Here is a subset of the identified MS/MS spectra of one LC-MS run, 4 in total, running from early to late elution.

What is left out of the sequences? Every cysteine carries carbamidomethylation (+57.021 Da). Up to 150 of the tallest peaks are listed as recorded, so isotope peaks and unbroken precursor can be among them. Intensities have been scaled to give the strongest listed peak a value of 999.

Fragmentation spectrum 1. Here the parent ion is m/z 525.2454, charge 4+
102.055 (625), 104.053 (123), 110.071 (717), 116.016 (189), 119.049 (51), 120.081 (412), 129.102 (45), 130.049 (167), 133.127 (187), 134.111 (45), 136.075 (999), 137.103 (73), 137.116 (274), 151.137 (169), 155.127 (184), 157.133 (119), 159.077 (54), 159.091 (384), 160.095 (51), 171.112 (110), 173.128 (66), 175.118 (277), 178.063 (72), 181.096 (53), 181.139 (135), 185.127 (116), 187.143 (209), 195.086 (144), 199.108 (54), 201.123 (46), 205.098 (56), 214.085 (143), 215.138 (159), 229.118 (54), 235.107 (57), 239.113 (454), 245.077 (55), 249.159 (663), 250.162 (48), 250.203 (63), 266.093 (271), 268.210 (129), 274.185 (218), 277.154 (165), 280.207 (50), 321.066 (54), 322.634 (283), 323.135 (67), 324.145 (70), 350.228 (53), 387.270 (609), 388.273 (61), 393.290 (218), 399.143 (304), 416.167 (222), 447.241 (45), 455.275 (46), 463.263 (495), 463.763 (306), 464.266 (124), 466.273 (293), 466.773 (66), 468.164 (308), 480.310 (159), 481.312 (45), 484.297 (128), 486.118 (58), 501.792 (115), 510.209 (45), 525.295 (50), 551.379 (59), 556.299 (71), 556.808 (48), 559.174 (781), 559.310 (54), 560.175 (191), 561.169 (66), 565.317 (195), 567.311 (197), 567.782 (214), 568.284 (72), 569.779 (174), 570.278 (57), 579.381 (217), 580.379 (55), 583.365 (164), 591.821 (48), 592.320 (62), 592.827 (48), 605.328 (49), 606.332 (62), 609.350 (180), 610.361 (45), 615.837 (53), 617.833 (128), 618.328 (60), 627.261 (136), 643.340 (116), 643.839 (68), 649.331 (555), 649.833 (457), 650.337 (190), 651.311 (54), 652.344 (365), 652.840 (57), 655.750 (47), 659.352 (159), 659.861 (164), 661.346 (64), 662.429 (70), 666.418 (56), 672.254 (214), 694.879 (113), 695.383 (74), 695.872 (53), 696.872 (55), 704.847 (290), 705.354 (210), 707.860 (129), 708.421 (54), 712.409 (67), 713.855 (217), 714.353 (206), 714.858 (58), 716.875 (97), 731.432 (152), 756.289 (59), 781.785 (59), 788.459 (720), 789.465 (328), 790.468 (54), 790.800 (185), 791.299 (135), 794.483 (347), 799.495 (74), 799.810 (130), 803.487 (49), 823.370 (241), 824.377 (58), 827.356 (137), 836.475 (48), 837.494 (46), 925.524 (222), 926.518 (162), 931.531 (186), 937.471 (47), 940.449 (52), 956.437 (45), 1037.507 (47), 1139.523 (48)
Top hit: THCCLEDAWHGGSSLLVR
Estimated probability: 99%
Calculated monoisotopic mass: 2096.9520 Da
Bonds covered: 15 of 17
Protein: Cytosolic endo-beta-N-acetylglucosaminidase (ENGASE, Q8NFI3)
Peaks accounted for:
immonium E: 102.055
immonium H: 110.071
immonium W: 159.091
immonium W iso1: 160.095
y1: 175.118
b2: 239.113
y2: 274.185
y3: 387.270
y3 iso1: 388.273
b3: 399.143
y9^2: 463.263
y9^2 iso1: 463.763
y9^2 iso2: 464.266
internal DAWH: 510.209
y10^2: 556.299
b4: 559.174
b4 iso1: 560.175
y11^2: 591.821
y11^2 iso1: 592.320
y11^2 iso2: 592.827
y12^2: 649.331
y12^2 iso1: 649.833
y12^2 iso2: 650.337
b10^2: 655.750
b5: 672.254
y13-H2O^2: 704.847
y13-H2O^2 iso1: 705.354
y13^2: 713.855
y13^2 iso1: 714.353
y13^2 iso2: 714.858
y7: 731.432
b13^2: 756.289
y8: 788.459
y8 iso1: 789.465
y8 iso2: 790.468
b14-H2O^2: 790.800
b14-H2O^2 iso1: 791.299
b14^2: 799.810
y9: 925.524

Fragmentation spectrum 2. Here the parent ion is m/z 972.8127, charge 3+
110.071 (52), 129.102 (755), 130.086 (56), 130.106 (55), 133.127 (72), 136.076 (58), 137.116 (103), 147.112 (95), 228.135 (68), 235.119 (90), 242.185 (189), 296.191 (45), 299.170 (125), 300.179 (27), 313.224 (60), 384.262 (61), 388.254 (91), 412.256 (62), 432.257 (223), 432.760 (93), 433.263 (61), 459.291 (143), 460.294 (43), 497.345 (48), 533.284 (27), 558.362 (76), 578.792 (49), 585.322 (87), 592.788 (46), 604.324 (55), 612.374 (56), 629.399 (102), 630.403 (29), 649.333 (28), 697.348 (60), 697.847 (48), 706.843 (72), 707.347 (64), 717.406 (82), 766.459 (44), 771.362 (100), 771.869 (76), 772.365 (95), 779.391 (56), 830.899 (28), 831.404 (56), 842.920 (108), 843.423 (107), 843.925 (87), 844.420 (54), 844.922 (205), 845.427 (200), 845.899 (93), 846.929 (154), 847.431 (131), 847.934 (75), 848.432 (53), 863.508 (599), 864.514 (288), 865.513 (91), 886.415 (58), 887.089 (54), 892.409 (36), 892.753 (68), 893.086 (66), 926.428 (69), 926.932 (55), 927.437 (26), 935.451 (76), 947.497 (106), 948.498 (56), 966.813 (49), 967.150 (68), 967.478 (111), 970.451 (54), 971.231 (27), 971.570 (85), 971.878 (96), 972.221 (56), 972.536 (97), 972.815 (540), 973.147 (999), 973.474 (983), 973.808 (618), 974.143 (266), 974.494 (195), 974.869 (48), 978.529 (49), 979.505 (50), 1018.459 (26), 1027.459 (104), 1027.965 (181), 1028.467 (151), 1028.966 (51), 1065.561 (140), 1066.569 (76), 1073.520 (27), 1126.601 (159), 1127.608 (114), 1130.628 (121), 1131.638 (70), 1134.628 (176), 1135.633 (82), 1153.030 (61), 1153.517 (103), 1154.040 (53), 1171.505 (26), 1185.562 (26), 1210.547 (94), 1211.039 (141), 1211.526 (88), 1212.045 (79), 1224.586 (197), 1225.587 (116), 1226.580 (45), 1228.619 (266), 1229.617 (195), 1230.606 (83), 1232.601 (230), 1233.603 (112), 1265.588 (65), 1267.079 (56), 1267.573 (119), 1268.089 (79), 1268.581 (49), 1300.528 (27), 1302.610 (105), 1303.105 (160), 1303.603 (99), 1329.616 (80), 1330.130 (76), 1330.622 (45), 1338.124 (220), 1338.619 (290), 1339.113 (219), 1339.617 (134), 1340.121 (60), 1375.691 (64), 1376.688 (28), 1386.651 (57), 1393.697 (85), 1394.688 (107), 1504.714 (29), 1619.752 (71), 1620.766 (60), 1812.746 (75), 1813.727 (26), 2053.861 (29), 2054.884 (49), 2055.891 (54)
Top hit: LKAALDCSTSHLDEFYSDPHAVAGALK
Estimated probability: 99%
Calculated monoisotopic mass: 2915.4124 Da
Bonds covered: 20 of 26
Protein: Rho GTPase-activating protein 17 (ARHGAP17, Q68EM7)
Peaks accounted for:
immonium H: 110.071
y1-H2O: 129.102
y1-NH3: 130.086
y1-H2O iso1: 130.106
immonium Y: 136.076
y1: 147.112
internal VAG: 228.135
internal PH: 235.119
b2: 242.185
b3-NH3: 296.191
internal AVAG: 299.170
b3: 313.224
b4: 384.262
y4: 388.254
y9^2: 432.257
y9^2 iso1: 432.760
y9^2 iso2: 433.263
y5: 459.291
y5 iso1: 460.294
b5: 497.345
y11^2: 533.284
y6: 558.362
b11^2: 592.788
b6: 612.374
y7: 629.399
y7 iso1: 630.403
b12^2: 649.333
b13^2: 706.843
b13^2 iso1: 707.347
y8: 766.459
b14^2: 771.362
b14^2 iso1: 771.869
b14^2 iso2: 772.365
y9: 863.508
y9 iso1: 864.514
y9 iso2: 865.513
b16^2: 926.428
b16^2 iso1: 926.932
b16^2 iso2: 927.437
y17^2: 935.451
p-H2O^3: 966.813
p-H2O^3 iso1: 967.150
p-H2O^3 iso2: 967.478
y18-NH3^2: 970.451
p^3: 972.815
p^3 iso1: 973.147
p^3 iso2: 973.474
p^3 iso3: 973.808
y10: 978.529
b18-H2O^2: 1018.459
b18^2: 1027.459
b18^2 iso1: 1027.965
b18^2 iso2: 1028.467
b18^2 iso3: 1028.966
y11: 1065.561
y11 iso1: 1066.569
y21^2: 1153.030
b21-NH3^2: 1171.505
y22^2: 1210.547
y22^2 iso1: 1211.039
y12: 1228.619
y12 iso1: 1229.617
y23^2: 1267.079
y23^2 iso1: 1267.573
y24^2: 1302.610
y24^2 iso1: 1303.105
y24^2 iso2: 1303.603
y25-NH3^2: 1329.616
y25^2: 1338.124
y25^2 iso1: 1338.619
y25^2 iso2: 1339.113
y25^2 iso3: 1339.617
y13: 1375.691
y13 iso1: 1376.688
b13-H2O: 1394.688
y14: 1504.714
y15: 1619.752
y15 iso1: 1620.766

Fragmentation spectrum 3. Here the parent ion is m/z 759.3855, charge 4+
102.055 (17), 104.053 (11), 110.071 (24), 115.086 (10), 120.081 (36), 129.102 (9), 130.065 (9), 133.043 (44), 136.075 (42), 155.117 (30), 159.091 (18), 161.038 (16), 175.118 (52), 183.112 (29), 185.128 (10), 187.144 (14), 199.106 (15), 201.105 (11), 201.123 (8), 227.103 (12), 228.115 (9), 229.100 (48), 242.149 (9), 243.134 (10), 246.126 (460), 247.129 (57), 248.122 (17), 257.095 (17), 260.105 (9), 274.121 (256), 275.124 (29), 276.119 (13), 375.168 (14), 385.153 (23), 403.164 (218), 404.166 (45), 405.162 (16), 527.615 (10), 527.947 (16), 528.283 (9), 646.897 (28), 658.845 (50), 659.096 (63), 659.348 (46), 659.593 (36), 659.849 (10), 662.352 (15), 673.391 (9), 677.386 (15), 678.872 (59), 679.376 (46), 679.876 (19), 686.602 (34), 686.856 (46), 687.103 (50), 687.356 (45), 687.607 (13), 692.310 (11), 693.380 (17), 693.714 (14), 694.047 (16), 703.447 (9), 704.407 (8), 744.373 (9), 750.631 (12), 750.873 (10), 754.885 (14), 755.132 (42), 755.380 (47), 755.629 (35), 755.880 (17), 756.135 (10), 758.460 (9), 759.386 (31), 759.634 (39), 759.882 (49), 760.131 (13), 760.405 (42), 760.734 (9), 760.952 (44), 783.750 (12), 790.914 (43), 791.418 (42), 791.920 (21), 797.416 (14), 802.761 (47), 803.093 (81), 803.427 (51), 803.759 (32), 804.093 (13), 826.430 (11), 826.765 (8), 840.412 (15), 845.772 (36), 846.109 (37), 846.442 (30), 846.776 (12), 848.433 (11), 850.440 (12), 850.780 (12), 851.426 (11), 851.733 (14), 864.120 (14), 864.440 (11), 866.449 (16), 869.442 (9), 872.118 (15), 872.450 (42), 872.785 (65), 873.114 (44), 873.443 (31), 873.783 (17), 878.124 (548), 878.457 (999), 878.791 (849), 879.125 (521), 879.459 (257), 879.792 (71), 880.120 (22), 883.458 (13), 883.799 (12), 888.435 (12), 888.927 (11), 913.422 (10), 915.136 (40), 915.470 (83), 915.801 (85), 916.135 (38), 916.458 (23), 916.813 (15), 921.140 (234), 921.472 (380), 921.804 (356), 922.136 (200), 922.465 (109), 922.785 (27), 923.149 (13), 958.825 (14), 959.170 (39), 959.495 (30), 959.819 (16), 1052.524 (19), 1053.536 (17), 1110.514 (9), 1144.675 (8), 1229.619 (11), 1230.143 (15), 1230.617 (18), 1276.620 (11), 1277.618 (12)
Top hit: CLEPEGAAELRLDSHPCLEVTAAALRR
Estimated probability: 90%
Calculated monoisotopic mass: 3033.5124 Da
Bonds covered: 11 of 26
Protein: Aminopeptidase B (RNPEP, Q9H4A4)
Peaks accounted for:
immonium E: 102.055
immonium H: 110.071
a1: 133.043
y1: 175.118
internal VT-H2O: 183.112
internal AL: 185.128
internal EP-CO: 199.106
internal VT: 201.123
internal EP: 227.103
internal LE: 243.134
a2: 246.126
a2 iso1: 247.129
b2: 274.121
b2 iso1: 275.124
a3: 375.168
b3-H2O: 385.153
b3: 403.164
b3 iso1: 404.166
y14^3: 527.615
y14^3 iso1: 527.947
y14^3 iso2: 528.283
y24^4: 658.845
y24^4 iso1: 659.096
y24^4 iso2: 659.348
y24^4 iso3: 659.593
y12^2: 678.872
y12^2 iso1: 679.376
y12^2 iso2: 679.876
y18^3: 693.380
y18^3 iso1: 693.714
y18^3 iso2: 694.047
p-H2O^4: 754.885
p-NH3^4: 755.132
p-NH3^4 iso1: 755.380
p-NH3^4 iso2: 755.629
p-NH3^4 iso3: 755.880
p^4: 759.386
p^4 iso1: 759.634
p^4 iso2: 759.882
p^4 iso3: 760.131
y21^3: 783.750
y14^2: 790.914
y14^2 iso1: 791.418
y14^2 iso2: 791.920
y22^3: 802.761
y22^3 iso1: 803.093
y22^3 iso2: 803.427
y22^3 iso3: 803.759
y23^3: 845.772
y23^3 iso1: 846.109
y23^3 iso2: 846.442
y23^3 iso3: 846.776
y15^2: 848.433
y24^3: 878.124
y24^3 iso1: 878.457
y24^3 iso2: 878.791
y24^3 iso3: 879.125
y25^3: 921.140
y25^3 iso1: 921.472
y25^3 iso2: 921.804
y25^3 iso3: 922.136
y26^3: 958.825

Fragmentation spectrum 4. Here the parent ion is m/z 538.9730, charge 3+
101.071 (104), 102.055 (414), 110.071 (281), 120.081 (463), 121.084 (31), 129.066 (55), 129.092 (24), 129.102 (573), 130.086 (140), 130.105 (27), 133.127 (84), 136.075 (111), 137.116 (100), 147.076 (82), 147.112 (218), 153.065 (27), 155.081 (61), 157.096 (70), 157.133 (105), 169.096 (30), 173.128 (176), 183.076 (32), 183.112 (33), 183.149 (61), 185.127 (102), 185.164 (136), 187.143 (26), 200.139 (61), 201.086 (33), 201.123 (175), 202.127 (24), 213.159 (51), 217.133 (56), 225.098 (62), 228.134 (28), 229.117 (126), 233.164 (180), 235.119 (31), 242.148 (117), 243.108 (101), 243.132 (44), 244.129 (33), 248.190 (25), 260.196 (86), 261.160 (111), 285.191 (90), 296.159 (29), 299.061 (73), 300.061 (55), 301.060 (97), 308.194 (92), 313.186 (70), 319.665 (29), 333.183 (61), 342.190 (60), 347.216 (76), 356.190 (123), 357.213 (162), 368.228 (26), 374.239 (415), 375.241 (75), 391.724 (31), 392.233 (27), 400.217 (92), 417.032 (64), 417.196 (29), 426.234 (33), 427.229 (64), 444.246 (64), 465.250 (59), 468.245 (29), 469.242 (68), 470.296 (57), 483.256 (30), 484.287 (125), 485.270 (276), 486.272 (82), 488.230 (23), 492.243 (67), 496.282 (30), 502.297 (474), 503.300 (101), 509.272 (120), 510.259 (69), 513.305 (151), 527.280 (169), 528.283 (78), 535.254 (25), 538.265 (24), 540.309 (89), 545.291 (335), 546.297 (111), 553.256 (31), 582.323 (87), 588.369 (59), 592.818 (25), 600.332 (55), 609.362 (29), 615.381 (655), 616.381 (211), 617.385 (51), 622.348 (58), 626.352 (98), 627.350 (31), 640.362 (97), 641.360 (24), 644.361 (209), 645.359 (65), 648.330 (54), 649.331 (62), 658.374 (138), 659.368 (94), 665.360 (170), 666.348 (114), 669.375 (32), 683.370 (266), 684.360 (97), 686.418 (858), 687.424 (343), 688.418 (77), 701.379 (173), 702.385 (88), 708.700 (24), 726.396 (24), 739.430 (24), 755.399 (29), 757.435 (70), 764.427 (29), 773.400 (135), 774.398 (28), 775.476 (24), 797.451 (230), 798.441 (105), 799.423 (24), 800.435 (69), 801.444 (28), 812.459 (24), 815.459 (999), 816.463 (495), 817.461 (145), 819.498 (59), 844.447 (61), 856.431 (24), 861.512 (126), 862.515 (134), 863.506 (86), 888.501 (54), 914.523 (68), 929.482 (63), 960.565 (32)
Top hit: (carb)-IKDLSTVEALQNLK
Estimated probability: 99%
Calculated monoisotopic mass: 1613.8988 Da
Bonds covered: 13 of 13
Protein: Acidic leucine-rich nuclear phosphoprotein 32 family member E (ANP32E, Q9BTT0)
Peaks accounted for:
immonium Q: 101.071
immonium E: 102.055
a1: 129.102
y1-NH3: 130.086
a1 iso1: 130.105
y1: 147.112
b1: 157.096
internal AL-CO: 157.133
internal LS-CO: 173.128
internal EA-H2O: 183.076
internal LS-H2O: 183.112
internal AL: 185.127
internal NL-CO: 200.139
internal EA: 201.086
internal LS: 201.123
internal LS iso1: 202.127
internal NL: 228.134
internal DL: 229.117
internal LQ: 242.148
internal QN: 243.108
internal KD: 244.129
y2: 260.196
b2: 285.191
y5^2: 308.194
internal ALQ: 313.186
b6-H2O^2: 342.190
internal LQN: 356.190
y3-NH3: 357.213
y3: 374.239
y3 iso1: 375.241
b7-H2O^2: 391.724
b3: 400.217
internal DLST: 417.196
internal ALQN: 427.229
y12^3: 444.246
b8^2: 465.250
y4-H2O: 484.287
y4-NH3: 485.270
y4-NH3 iso1: 486.272
y4: 502.297
y4 iso1: 503.300
b4: 513.305
b5-H2O: 582.323
b5: 600.332
y5: 615.381
y5 iso1: 616.381
y5 iso2: 617.385
b6-H2O: 683.370
b6-NH3: 684.360
y6: 686.418
y6 iso1: 687.424
b6: 701.379
b6 iso1: 702.385
y7-H2O: 797.451
y7: 815.459
y7 iso1: 816.463
y7 iso2: 817.461
y8: 914.523
b8: 929.482

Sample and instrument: The sample is from Homo sapiens. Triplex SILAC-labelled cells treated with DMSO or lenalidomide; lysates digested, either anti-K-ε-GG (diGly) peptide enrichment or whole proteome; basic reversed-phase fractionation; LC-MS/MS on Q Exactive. Sample details: extract: whole proteome; method: triplex SILAC (light/medium/heavy), basic reversed-phase fractionation, Q Exactive; silac mix: light lenalidomide 1 uM, medium lenalidomide 10 uM, heavy DMSO; fraction: 11. Proteins were cut into peptides with trypsin. Tandem mass spectra were obtained by HCD.